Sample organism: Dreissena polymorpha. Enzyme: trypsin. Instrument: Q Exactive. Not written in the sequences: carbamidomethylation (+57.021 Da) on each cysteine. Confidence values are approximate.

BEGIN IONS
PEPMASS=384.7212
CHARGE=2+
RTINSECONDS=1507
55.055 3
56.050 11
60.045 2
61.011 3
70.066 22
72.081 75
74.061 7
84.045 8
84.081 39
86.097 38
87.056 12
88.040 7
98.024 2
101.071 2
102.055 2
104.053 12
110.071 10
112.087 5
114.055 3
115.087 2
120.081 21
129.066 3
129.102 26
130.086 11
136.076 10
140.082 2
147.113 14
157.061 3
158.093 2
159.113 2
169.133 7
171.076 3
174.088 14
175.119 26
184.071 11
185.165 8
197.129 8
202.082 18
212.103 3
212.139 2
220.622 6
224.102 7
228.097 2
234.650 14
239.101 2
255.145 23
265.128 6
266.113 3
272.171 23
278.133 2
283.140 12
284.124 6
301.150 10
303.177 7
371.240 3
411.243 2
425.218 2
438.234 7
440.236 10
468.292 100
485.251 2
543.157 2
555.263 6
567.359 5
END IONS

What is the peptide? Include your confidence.
1) NSVPVPR, confident, 99%

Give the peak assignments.
y4	468.292
imm V	72.081
y1	175.119
y2	272.171
y2-NH3	255.145
imm P	70.066
b2	202.082
y4++	234.650
a2	174.088
b3-H2O	283.140
a1	87.056
b2-H2O	184.071
b3	301.150
int. VP	197.129
int. VP-CO	169.133
b3-NH3	284.124
y5	567.359
imm R-NH3	112.087
y3	371.240
y1-NH3	158.093
imm S	60.045

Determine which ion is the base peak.
m/z 468.292 = y4; the last 4 residues (PVPR), charge 1+.